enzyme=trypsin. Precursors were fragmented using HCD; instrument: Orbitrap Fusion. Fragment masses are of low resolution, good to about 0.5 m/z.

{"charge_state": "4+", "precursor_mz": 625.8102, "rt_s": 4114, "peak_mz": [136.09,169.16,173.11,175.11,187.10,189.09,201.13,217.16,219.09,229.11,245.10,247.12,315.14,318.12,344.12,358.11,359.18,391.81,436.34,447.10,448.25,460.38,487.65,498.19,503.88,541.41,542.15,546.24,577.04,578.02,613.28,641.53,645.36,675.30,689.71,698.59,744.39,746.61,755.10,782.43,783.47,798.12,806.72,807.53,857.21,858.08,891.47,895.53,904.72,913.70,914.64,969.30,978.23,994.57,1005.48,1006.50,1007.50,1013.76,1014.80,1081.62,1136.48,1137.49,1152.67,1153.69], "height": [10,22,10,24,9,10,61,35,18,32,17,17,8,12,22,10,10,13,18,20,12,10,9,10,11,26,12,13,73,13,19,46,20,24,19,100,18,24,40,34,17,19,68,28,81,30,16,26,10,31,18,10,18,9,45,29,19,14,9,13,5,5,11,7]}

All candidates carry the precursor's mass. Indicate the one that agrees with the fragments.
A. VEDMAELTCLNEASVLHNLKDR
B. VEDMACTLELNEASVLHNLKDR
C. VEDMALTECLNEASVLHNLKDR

Answer: A
b and y ions that find a matching peak: 26 for A, 22 for B and 23 for C.

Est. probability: 99%
What each peak is: 175.11: y1+, 645.36: y5+, 782.43: y6+, 391.81: y6++, 895.53: y7+, 994.57: y8+, 1081.62: y9+, 541.41: y9++, 1152.67: y10+, 577.04: y10++, 641.53: y11++, 698.59: y12++, 755.10: y13++, 503.88: y13+++, 806.72: y14++, 857.21: y15++, 913.70: y16++, 978.23: y17++, 1013.76: y18++, 1136.48: y20++, 229.11: b2+, 344.12: b3+, 546.24: b5+, 675.30: b6+, 201.13: a2+, 783.47: y6+ iso1, 1153.69: y10+ iso1